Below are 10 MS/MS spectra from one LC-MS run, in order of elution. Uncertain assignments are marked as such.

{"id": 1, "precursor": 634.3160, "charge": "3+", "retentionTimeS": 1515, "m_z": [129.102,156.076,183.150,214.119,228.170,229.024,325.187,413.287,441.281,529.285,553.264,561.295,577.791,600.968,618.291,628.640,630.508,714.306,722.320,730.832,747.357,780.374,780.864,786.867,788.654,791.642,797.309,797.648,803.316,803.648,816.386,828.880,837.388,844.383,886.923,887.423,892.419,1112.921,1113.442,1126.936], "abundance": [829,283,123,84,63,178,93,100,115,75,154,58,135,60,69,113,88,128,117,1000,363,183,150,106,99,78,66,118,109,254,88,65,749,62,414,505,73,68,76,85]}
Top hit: KVNVPEESRN[Deamidated]GETSPRT (strong)
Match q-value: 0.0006
Protein's organism: Homo sapiens
Annotation: internal VN (214.119); b2+ (228.170); b3-NH3+ (325.187); a4+ (413.287); b4+ (441.281); y10++ (553.264); y5+ (561.295); b10++ (577.791); precursor-NH3+++ (628.640); internal PEESRN[Deamidated] (714.306); y13-NH3++ (722.320); y13++ (730.832); y7+ (747.357); y14++ (780.374); y15-NH3++ (828.880); y15++ (837.388); y8-H2O+ (844.383); y16++ (886.923); y16++ 13C (887.423)

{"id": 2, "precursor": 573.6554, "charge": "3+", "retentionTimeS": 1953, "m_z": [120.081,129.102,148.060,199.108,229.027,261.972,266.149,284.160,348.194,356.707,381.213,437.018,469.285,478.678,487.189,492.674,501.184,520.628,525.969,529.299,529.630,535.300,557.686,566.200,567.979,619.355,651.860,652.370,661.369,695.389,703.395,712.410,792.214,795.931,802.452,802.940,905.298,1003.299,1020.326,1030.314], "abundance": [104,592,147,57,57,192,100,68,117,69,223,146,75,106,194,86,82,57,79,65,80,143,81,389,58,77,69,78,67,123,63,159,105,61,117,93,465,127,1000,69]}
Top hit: KGQAN[Deamidated]ATRIPAKTPPAP (moderate)
Annotation: y3-H2O+ (266.149); y3+ (284.160); y4+ (381.213); precursor-NH3+++ (567.979); b12++ (619.355); b13-NH3++ (661.369); y14++ (703.395); y16++ (795.931); b16++ (802.452)

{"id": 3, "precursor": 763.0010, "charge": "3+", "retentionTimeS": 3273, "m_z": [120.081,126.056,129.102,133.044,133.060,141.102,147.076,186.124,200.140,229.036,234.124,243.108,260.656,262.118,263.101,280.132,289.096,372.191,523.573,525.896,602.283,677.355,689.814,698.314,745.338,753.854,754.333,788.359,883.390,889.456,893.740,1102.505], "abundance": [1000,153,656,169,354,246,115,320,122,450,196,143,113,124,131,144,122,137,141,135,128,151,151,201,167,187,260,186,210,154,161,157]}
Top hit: GKADETKDEQFEQC[Carbamidomethyl]VQNFN (moderate) / [Carbamidomethyl]-KADETKDEQFEQC[Carbamidomethyl]VQNFN (very weak) / KAD[Carbamidomethyl]ETKDEQFEQC[Carbamidomethyl]VQNFN (very weak)
Annotation for the first candidate: b3-H2O++ (120.081); imm(C(cam)) (133.044); y1+ (133.060); b2+ (186.124); internal KA (200.140); internal QN (243.108); y2-H2O+ (262.118); y2-NH3+ (263.101); y2+ (280.132); internal QC[Carbamidomethyl] (289.096); b4+ (372.191); b6+ (602.283); b12++ (689.814); b13-NH3++ (745.338); b13++ (753.854); b15++ (883.390); b10+ (1102.505)

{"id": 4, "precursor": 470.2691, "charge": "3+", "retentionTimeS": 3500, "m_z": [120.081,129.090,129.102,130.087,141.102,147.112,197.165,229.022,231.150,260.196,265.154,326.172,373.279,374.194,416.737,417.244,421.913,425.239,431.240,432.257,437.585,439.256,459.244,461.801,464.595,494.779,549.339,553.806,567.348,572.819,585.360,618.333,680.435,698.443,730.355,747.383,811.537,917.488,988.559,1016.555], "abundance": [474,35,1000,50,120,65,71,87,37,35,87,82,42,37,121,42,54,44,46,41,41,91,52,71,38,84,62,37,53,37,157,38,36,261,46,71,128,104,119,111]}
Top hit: KRFE[Carbamidomethyl]ELGVKFV (weak) / [Carbamidomethyl]-KRFEELGVKFV (very weak) / KRFEE[Carbamidomethyl]LGVKFV (very weak)
Annotation for the first candidate: imm(F) (120.081); y2+ (265.154); b5++ (374.194); internal GVKF (432.257); b7++ (459.244); precursor-NH3+++ (464.595); y5+ (549.339); y9-H2O++ (553.806); b9++ (572.819); b4+ (618.333); b5-NH3+ (730.355); b5+ (747.383); b7+ (917.488); a8+ (988.559); b8+ (1016.555)

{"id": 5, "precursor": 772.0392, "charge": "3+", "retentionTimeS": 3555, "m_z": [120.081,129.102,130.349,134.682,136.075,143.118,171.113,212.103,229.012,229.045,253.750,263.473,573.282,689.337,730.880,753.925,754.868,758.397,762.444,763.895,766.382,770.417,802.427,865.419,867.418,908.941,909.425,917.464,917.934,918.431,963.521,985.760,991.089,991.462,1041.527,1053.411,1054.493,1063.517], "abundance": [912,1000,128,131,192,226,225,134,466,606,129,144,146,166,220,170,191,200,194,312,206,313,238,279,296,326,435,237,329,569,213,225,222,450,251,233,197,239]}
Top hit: KTTQETIDKTAN[Deamidated]QASDTFSGIG (moderate) / KTTQETIDKTANQ[Deamidated]ASDTFSGIG (very weak)
Annotation for the first candidate: imm(F) (120.081); y2-H2O+ (171.113); b6+ (689.337); b14++ (766.382); b7+ (802.427); b16++ (867.418); b17-H2O++ (908.941); b17-NH3++ (909.425); b8+ (917.464); b17++ (917.934); b17++ 13C (918.431); b18++ (991.462); b20-H2O++ (1054.493); b20++ (1063.517)

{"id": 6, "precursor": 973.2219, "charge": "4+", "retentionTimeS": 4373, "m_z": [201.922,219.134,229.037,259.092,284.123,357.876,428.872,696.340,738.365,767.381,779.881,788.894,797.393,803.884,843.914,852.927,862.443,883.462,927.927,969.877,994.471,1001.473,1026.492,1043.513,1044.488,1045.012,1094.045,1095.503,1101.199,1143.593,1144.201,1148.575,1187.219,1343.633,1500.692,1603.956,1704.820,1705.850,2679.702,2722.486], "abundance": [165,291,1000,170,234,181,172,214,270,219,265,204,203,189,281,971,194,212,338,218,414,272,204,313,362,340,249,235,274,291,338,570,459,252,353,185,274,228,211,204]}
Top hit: KTETSKAATTEPETTQPEGVVVN[Deamidated]GREEEQTAEEILS (very weak)
Annotation: y2+ (219.134); internal EE (259.092); internal PEG (284.123); b20+++ (696.340); b14++ (738.365); b15-H2O++ (779.881); b15++ (788.894); b16-H2O++ (843.914); b16++ (852.927); b19++ (994.471); y9-H2O+ (1001.473); b29+++ (1043.513); y19++ (1045.012); y32+++ (1144.201); b11+ (1148.575); b28++ (1500.692); b16+ (1704.820)

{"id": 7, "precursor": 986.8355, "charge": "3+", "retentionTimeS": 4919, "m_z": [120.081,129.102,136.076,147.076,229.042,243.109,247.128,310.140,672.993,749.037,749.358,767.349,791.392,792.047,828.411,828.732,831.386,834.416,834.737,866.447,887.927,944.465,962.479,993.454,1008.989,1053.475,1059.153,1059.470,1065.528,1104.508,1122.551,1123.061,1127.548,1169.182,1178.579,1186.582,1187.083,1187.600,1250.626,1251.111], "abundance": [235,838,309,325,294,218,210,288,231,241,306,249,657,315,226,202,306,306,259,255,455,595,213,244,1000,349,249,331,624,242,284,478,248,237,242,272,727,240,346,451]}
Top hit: KNPPSARN[Deamidated]GGHETDAQILELNQQLVDL (moderate) / KN[Deamidated]PPSARNGGHETDAQILELNQQLVDL (very weak)
Annotation for the first candidate: y2+ (247.128); b15++ (767.349); b16++ (831.386); b8+ (866.447); b17++ (887.927); b18++ (944.465); b10-H2O+ (962.479); b19++ (1008.989); b20++ (1065.528); b21++ (1122.551); b21++ 13C (1123.061); b22++ (1186.582); b22++ 13C (1187.083); b23++ (1250.626)

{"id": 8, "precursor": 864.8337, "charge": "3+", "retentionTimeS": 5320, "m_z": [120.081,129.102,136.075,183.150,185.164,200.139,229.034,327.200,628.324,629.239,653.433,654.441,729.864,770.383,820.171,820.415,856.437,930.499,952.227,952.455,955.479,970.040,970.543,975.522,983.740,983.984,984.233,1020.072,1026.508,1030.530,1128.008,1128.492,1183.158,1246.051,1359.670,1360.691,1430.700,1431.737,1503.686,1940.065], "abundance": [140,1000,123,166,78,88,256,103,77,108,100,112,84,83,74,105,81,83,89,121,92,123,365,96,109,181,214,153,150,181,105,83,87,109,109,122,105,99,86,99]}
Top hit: KVVNIVPVIAKADTLTLEERVHF isolated at M+1 (weak)
Annotation: imm(F) (120.081); b6+ (653.433); b6+ 13C (654.441); y17++ (970.040); y17++ 13C (970.543); y8+ (1030.530); y11+ (1359.670); y12+ (1430.700)

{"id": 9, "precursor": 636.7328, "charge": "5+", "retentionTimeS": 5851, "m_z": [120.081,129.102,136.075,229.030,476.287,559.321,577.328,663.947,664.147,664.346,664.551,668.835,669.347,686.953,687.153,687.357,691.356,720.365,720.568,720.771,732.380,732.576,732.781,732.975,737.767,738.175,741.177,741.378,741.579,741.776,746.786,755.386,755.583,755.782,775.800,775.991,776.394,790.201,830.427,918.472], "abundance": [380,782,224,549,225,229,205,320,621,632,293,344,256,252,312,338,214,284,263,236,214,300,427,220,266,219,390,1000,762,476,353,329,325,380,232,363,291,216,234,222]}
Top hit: KKPMGPAHWEKIEAINQAIAN[Deamidated]EYEVRR (very weak) / SWRETLLDSRVM[Oxidation]ELFFTVHRKIRED (very weak) / KKPMGPAHWEKIEAIN[Deamidated]QAIANEYEVRR (very weak)
Annotation for the first candidate: b2++ (129.102); imm(Y) (136.075); y4+ (559.321); y12++ (732.380); b8-NH3+ (830.427)

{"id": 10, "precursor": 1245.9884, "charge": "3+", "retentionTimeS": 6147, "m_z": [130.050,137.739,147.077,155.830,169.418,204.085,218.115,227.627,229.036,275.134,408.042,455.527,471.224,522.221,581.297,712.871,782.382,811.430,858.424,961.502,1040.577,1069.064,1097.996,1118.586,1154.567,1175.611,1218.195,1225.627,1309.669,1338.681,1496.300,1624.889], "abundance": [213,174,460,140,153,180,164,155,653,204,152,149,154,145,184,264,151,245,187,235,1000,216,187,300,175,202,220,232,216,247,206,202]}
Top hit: KVVEREEAVPEASPVTQAGASVITVETVIQENVGAQ isolated at M+1 (weak) / KVVEREEAVPEASPVTQ[Deamidated]AGASVITVETVIQENVGAQ (very weak)
Annotation for the first candidate: y1-NH3+ (130.050); y1+ (147.077); y2+ (218.115); y3+ (275.134); y5-NH3+ (471.224); internal PEASPV (581.297); b13++ (712.871); y8+ (858.424); b9+ (1040.577)

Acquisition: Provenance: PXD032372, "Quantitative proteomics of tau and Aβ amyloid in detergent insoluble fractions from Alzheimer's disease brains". The biological material was derived from Homo sapiens. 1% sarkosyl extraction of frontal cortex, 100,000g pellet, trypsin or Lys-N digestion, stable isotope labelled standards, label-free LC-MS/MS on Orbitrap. The sample: material: frontal cortex; clinical group: Alzheimer's disease. Cleavage enzyme: Lys-N. Instrument: Orbitrap Eclipse, HCD.